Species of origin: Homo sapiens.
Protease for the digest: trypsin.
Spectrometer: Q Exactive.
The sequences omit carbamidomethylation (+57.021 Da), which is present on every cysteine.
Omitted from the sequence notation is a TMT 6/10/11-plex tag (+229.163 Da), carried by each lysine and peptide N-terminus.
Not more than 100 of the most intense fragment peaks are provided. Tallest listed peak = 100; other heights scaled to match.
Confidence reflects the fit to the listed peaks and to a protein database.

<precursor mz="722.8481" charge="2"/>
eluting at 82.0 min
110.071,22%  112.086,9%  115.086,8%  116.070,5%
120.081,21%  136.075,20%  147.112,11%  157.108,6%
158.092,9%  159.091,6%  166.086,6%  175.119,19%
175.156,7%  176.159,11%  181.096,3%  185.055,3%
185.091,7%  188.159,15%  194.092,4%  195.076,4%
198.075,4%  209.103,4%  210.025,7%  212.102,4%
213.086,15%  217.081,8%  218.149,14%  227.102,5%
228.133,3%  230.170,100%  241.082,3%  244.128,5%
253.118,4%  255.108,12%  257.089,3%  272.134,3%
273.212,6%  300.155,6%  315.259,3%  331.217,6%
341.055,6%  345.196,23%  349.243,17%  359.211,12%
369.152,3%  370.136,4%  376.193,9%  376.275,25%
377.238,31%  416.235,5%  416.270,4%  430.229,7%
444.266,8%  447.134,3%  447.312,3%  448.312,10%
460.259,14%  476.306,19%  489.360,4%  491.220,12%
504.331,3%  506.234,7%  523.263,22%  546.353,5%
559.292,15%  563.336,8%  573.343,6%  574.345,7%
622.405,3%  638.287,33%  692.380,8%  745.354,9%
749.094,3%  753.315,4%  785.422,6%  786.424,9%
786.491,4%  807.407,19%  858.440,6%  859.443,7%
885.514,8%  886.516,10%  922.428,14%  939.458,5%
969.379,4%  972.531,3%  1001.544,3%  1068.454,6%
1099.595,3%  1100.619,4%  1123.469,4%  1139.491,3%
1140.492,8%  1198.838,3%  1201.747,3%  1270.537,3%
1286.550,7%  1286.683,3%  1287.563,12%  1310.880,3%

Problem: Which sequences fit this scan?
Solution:
- FVSEDDRNSF 0.99

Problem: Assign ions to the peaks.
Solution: intact tag (230.17), y5 (638.29), b1 (377.24), y4 (523.26), immonium F (120.08), b5 (807.41), b2 (476.31), a1 (349.24), b6 (922.43), a2 (448.31), immonium R-NH3 (112.09), b4 (692.38), b3 (563.34), y4-NH3 (506.23), y9 (1068.45), y1 (166.09), y2 (253.12), y6 (753.32), int. SEDD (447.13)

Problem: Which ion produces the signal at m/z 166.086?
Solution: The ion observed at m/z 166.086 is y1. It represents the last residue (F), charge 1+.

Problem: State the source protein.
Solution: Heat shock 70 kDa protein 4 (HSPA4, P34932), residues 639 to 648.

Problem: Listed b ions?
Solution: b1, b2, b3, b4, b5 and b6.